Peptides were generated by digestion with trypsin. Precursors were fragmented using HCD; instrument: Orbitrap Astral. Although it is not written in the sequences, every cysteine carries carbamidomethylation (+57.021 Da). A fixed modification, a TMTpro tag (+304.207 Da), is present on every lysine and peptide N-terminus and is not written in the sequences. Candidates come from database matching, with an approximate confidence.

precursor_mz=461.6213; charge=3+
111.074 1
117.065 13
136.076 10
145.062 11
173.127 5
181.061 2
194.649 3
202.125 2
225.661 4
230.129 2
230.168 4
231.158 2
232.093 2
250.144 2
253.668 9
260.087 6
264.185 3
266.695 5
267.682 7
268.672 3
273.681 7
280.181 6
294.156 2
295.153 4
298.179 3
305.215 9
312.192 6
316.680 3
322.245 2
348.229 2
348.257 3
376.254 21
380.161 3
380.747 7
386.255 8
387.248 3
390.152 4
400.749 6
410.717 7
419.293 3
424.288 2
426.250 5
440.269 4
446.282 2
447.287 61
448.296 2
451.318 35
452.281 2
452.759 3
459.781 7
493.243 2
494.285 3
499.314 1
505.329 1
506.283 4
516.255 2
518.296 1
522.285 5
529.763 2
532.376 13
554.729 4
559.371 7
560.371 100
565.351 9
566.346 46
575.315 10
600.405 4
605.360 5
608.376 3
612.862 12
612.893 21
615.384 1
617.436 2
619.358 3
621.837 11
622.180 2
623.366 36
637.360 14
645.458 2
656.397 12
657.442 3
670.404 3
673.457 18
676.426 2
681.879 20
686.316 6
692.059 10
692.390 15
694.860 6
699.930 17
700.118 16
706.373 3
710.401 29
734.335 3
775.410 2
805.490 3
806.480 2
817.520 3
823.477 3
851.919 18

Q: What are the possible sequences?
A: AAILSGDK [0.99]

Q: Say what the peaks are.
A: 117.065 is int. SG-CO | 145.062 is int. SG | 260.087 is int. SGD | 305.215 is tag ion | 312.192 is y3^2+ | 348.257 is a1 | 376.254 is b1 | 419.293 is a2 | 447.287 is b2 | 451.318 is y1 | 459.781 is y6-H2O^2+ | 532.376 is a3 | 560.371 is b3 | 566.346 is y2 | 605.360 is y3-H2O | 623.366 is y3 | 645.458 is a4 | 673.457 is b4 | 692.390 is y4-H2O | 710.401 is y4 | 817.520 is b6 | 823.477 is y5

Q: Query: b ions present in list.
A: b1, b2, b3, b4 and b6.

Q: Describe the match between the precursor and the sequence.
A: m/z calculated: 461.6215. Resulting error: -0.4 ppm.

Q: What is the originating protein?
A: Heat shock cognate 71 kDa protein (HSPA8, P11142), residues 377 to 384.

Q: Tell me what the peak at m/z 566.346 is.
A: The ion at m/z 566.346 is y2, corresponding to the last 2 residues (DK), charge 1+.